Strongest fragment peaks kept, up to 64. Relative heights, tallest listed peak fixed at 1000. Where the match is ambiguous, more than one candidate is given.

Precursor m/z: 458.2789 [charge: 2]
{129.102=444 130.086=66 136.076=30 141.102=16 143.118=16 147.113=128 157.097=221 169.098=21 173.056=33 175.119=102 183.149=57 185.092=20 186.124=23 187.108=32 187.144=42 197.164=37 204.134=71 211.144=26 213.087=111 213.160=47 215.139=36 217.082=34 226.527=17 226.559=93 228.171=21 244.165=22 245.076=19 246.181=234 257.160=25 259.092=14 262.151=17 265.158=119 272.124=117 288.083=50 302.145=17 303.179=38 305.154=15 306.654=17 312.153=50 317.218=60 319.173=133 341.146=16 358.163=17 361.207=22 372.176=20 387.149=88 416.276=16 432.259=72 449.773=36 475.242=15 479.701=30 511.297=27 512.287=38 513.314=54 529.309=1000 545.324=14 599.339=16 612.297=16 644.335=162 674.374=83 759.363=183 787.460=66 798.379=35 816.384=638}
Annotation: 129.10 = y1-H2O, 130.09 = y1-NH3, 147.11 = y1, 186.12 = y2-H2O, 187.11 = y2-NH3, 204.13 = y2, 317.22 = y3, 545.32 = y5, 599.34 = b5, 674.37 = y6, 787.46 = y7
Candidate sequences:
1. KIEEVLGK - 0.90
Elemental formula: C41H74N10O13
Precursor mass error: -0.5 ppm
Bonds covered: 6 of 7
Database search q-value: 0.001
Organism: Fervidobacterium pennivorans
Observed mass: 914.543 Da
Order not fixed by the main ion series: E4-V5
Probable co-eluting peptide: VGDDPIGSR/2 at m/z 458.23, with 157.10 = b2, 175.12 = y1, 262.15 = y2, 272.12 = b3, 319.17 = y3, 387.15 = b4, 432.26 = y4, 529.31 = y5, 644.34 = y6, 759.36 = y7, 816.38 = y8

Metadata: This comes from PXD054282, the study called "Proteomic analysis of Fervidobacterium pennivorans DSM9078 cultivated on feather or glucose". Sample origin: Fervidobacterium pennivorans DSM 9078. Conditions of this sample: strain: DSM 9078; genome: CP003260. Protein cleavage by trypsin. Which instrument? Orbitrap Exploris 480.